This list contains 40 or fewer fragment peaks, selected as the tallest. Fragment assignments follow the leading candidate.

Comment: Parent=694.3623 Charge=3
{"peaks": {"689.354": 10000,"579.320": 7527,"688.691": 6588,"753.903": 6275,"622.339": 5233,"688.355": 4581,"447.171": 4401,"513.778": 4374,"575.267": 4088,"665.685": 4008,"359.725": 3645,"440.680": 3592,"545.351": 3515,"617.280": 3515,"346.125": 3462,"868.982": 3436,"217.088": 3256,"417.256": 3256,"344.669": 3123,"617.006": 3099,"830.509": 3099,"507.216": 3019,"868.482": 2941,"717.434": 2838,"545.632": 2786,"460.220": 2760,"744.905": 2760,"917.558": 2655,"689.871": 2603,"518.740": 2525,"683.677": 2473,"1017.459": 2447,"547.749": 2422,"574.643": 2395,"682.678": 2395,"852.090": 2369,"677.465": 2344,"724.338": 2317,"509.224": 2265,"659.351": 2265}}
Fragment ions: y4 at 417.256, y5 at 545.351, y7 at 717.434, y8 at 830.509, y9 at 917.558, y13++ at 689.871, y14++ at 753.903, y16++ at 868.482, y16+++ at 579.320, b3 at 346.125, b4 at 447.171, b5 at 575.267, b9 at 1017.459, b9++ at 509.224, y14-H2O++ at 744.905, b11-H2O++ at 617.280, b13-H2O++ at 724.338, precursor-H2O+++ at 688.355, precursor-NH3+++ at 688.691, y16++ iso1 at 868.982
Leading candidate: SEETKQNEAFSLTAKGKGR
Confidence: firm
Runners-up: none
Modified residues: none
Formula: C87H145N27O32
Calculated mass: 2080.0549 Da
Precursor mass error: +4.9 ppm
Explained intensity: 52%
Bond coverage: 10 of 18
From protein: Complement C3 (C3, P01027)
Location: 1321-1339
Species: Mus musculus
Order not shown by the fragments: S1-E3, N7-A9, T13-A14, G16-R19

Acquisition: Source organism: Mus musculus. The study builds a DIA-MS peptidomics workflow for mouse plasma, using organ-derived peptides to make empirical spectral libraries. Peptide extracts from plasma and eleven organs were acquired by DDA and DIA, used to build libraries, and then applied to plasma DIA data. Sample details: material: plasma; extract: endogenous peptide extract. The experiment did not involve protease digestion of the sample. Acquisition was done on timsTOF HT.